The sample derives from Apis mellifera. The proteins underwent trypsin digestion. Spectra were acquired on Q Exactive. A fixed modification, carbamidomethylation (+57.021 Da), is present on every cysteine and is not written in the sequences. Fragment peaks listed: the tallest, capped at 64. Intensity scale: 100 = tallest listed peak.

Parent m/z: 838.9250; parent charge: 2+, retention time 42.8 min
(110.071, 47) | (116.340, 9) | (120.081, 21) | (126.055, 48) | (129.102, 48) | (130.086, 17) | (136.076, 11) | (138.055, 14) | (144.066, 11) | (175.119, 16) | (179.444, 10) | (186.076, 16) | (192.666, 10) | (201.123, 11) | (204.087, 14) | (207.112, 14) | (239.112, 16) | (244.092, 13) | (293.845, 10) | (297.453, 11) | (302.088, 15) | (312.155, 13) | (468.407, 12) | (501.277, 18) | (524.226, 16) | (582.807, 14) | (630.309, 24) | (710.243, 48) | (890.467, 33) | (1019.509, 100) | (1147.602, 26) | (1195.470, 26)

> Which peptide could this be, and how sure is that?
1. LSEAEKEFIEGAPTR, probability 99%

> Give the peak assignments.
immonium F (120.081), y1+ (175.119), b2+ (201.123), b3-H2O+ (312.155), y5+ (501.277), y6+ (630.309), y8+ (890.467), y9+ (1019.509), y10+ (1147.602)

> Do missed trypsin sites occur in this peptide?
missed=1; after K6.

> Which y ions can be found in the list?
y1, y5, y6, y8, y9 and y10.

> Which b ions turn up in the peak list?
b2.

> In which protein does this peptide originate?
Lissencephaly-1 homolog (LOC408869, A0A7M7L413), residues 72 to 86.